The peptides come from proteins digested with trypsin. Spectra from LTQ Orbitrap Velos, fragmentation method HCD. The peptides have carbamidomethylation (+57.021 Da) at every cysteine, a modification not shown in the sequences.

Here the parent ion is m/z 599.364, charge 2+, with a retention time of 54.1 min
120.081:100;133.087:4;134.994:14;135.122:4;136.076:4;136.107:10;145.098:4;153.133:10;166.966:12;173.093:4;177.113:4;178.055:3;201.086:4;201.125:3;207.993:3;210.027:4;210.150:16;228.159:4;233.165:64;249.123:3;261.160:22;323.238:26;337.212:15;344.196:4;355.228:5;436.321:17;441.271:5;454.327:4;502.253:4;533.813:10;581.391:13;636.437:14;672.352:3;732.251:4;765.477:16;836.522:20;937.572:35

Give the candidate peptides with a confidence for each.
LFTAESLIGLK(+6)
Estimated confidence: 99%
Not ruled out: none close

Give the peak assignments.
| m/z | ion |
|---|---|
| 120.08 | imm(F) |
| 135.12 | y1-H2O |
| 136.11 | y1-NH3 |
| 145.10 | TA-CO internal |
| 153.13 | y1 |
| 173.09 | TA internal |
| 201.09 | AE internal |
| 201.13 | SL internal |
| 233.17 | a2 |
| 249.12 | FT internal |
| 261.16 | b2 |
| 323.24 | y3 |
| 344.20 | b3-H2O |
| 436.32 | y4 |
| 533.81 | y10-H2O++ |
| 636.44 | y6 |
| 765.48 | y7 |
| 836.52 | y8 |
| 937.57 | y9 |

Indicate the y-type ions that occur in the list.
y1, y3, y4, y6, y7, y8 and y9.

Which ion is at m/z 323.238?
Identity of m/z 323.238: y3 - the last 3 residues (GLK), charge 1+.